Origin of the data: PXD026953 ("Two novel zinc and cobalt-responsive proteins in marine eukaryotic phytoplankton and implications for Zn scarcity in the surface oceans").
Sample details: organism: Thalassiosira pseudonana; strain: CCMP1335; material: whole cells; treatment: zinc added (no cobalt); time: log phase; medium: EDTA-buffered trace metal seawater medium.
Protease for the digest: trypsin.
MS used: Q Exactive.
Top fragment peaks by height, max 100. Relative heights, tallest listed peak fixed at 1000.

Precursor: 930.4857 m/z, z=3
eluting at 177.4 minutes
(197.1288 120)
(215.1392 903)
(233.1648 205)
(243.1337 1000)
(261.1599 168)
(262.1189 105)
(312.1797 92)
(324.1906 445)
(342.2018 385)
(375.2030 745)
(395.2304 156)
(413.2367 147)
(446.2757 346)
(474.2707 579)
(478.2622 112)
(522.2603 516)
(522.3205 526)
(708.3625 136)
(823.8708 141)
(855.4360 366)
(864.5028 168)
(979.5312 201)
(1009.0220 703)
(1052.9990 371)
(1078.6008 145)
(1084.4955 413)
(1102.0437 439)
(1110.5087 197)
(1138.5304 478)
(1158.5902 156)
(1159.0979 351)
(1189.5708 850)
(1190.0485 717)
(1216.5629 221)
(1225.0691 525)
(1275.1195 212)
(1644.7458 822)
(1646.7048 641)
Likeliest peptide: IFNVIGEPVDEQGDVVVDQTLPIHR
Estimated confidence: fairly confident, 90%
Other contenders: -
Modifications: none
Elemental formula: C124H197N33O40
Precursor mass error: -1.5 ppm
Cleavages seen: 10 of 24
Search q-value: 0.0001
From protein: ATP synthase subunit beta, chloroplastic (atpB, A0T0R6)
Protein positions: 93-117
Observed mass: 2788.435 Da
Order not shown by the fragments: I1-F2, G6-E7, P8-V16, Q19-L21, P22-I23, H24-R25
Peak annotations: 233.16 -> a2; 261.16 -> b2; 312.18 -> y2; 375.20 -> b3; 413.24 -> int. DVVV; 446.28 -> a4; 474.27 -> b4; 522.32 -> y4; 864.50 -> y7; 979.53 -> y8; 1009.02 -> y18++; 1078.60 -> y9; 1102.04 -> y20++; 1158.59 -> y21++; 1159.10 -> y21++ 13C